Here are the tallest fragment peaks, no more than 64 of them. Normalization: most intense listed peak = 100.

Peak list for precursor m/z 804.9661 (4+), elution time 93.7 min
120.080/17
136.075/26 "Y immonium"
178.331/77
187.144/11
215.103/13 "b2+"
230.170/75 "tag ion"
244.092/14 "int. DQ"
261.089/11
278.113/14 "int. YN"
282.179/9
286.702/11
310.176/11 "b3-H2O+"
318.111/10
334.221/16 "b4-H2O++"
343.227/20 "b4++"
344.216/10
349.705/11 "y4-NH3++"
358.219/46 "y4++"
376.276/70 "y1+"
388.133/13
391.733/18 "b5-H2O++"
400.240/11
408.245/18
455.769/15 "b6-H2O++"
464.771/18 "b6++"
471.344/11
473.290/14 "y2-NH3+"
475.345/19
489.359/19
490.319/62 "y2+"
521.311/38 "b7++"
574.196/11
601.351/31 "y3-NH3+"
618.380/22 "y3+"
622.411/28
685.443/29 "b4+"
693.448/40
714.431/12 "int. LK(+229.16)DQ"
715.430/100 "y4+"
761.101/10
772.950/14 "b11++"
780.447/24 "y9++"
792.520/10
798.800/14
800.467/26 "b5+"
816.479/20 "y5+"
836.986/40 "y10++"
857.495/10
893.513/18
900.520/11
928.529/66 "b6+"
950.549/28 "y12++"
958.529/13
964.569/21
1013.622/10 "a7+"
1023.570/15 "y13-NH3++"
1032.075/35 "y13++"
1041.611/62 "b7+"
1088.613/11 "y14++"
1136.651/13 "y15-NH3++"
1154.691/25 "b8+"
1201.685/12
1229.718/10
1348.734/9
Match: (+42.01)-ATLK(+229.16)DQLIYNLLK(+229.16)EEQTPQNK(+229.16)
Est. probability: 99%
Molecular formula: C136[13C]12H245N32[15N]3O43
Theoretical neutral mass: 3215.8374 Da
Precursor mass error: -0.7 ppm
Explained intensity: 70%
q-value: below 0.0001
From protein: L-lactate dehydrogenase A chain (LDHA, P00338)
Organism: Homo sapiens
Precursor neutral mass: 3215.835 Da
Stretches of unproven order: A1-T2, L3-K4, N10-L11, K13-Q16

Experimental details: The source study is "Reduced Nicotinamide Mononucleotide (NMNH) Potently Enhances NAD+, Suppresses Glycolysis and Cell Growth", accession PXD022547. The sample originates from Homo sapiens. Proteins were proteolysed with trypsin. Instrument: Orbitrap Fusion Lumos, HCD.